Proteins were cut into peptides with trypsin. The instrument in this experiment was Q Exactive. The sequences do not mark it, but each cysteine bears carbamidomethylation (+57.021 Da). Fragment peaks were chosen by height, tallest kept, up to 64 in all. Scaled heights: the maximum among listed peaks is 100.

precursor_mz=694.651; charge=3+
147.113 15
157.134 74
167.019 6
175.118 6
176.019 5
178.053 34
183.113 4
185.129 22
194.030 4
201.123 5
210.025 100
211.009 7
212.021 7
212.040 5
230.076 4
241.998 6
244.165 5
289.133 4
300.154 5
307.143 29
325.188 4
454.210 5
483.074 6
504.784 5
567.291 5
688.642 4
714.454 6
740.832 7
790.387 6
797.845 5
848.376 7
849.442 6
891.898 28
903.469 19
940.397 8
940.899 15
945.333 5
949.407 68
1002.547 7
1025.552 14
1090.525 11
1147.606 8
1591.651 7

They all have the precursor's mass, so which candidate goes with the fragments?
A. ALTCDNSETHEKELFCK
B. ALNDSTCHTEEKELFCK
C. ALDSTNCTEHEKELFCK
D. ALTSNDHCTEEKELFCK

Answer: C
Matched ions (b and y): 7 for A, 7 for B, 12 for C and 7 for D.

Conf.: almost certain
Interpreted peaks: 147.113 (y1), 307.143 (y2), 454.210 (y3), 567.291 (y4), 1090.525 (y8), 740.832 (y11(2+)), 797.845 (y12(2+)), 848.376 (y13(2+)), 891.898 (y14(2+)), 949.407 (y15(2+)), 185.129 (b2), 300.154 (b3), 289.133 (y2-H2O), 940.397 (y15-H2O(2+)), 940.899 (y15-NH3(2+)), 157.134 (a2), 688.642 (parent-H2O(3+))